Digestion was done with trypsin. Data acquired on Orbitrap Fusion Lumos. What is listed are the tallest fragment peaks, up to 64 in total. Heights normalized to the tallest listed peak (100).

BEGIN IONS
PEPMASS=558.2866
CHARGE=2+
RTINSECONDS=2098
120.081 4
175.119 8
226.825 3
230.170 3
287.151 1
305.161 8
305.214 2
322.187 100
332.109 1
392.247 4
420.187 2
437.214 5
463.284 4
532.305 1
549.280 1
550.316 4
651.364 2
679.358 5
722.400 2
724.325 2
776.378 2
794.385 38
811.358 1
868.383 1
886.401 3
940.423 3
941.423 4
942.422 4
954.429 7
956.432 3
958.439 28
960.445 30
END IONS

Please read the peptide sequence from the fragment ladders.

A neutral mass of 1114.559 Da follows from the precursor at m/z 558.2866 with charge 2+.

y ladder (C-terminus first), start = water + proton (19.018):
y1 175.119: +156.101 = R
y2 322.187: +147.068 = F
y3 437.214: +115.027 = D
y 724.325: +287.111 = perhaps T + W (order unknown)
MH+ - last y ion: 391.24 = S with the terminal +304.21

Reading from the N-terminal end, the b series starts at a proton (1.007):
b1 392.247: +391.240 = S with the terminal +304.21
b2 463.284: +71.037 = A
b3 550.316: +87.032 = S
b4 679.358: +129.042 = E
b5 794.385: +115.027 = D
Step from the final b ion to the whole peptide (MH+ - H2O): 303.17 = perhaps F + R (order unknown)

The peptide in the match is (+304.21)-SASEDFR, at 1114.558 Da by calculation.

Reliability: near certain
Assignments: immonium F (120.081), y(1) (175.119), y(2)-NH3 (305.161), tag ion (305.214), y(2) (322.187), internal SED (332.109), b(1) (392.247), y(3)-NH3 (420.187), y(3) (437.214), b(2) (463.284), b(3)-H2O (532.305), precursor-H2O²⁺ (549.280), b(3) (550.316), a(4) (651.364), b(4) (679.358), y(6) (724.325), b(5)-H2O (776.378), b(5) (794.385)